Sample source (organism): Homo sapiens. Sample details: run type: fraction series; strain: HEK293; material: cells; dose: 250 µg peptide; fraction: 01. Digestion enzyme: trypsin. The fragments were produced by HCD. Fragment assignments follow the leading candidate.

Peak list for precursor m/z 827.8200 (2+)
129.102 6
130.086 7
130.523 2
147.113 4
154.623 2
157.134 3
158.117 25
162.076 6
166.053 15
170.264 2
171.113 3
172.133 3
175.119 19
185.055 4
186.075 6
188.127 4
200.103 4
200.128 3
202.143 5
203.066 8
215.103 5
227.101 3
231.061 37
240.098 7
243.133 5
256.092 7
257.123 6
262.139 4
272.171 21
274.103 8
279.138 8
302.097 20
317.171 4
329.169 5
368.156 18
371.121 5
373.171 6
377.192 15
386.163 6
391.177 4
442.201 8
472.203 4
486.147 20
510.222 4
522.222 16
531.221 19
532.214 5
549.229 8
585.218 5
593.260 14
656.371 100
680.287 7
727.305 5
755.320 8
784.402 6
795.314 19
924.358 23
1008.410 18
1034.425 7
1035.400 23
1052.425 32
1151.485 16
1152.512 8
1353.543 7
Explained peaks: 147.113 y_1 +K; 262.139 y_2 +D; 391.177 y_3 +E; 522.222 y_4 +M; 593.260 y_5 +A; 680.287 y_6 +S; 795.314 y_7 +D; 924.358 y_8 +E; 1052.425 y_9 +Q; 1151.485 y_10 +V; 1353.543 y_12 +SD; 231.061 b_2 +DD; 302.097 b_3 +A; 129.102 y_1-H2O; 130.086 y_1-NH3; 373.171 y_3-H2O; 1035.400 y_9-NH3; 371.121 b_4-H2O; 486.147 b_5-H2O; 585.218 b_6-H2O; 203.066 a_2; 274.103 a_3; 215.103 int DV; 472.203 int DVQE
Proposed peptide: DDASDVQEDSAMEDK, probability 99%
Mods: none | Chemical formula: C63H99N17O33S | Error: -3.5 ppm | Intensity explained: 43% | Protein match: E3 ubiquitin-protein ligase DZIP3 (DZIP3, Q86Y13) | Position in protein: 704-718 | Taxon: Homo sapiens | Order not shown by the fragments: S4-D5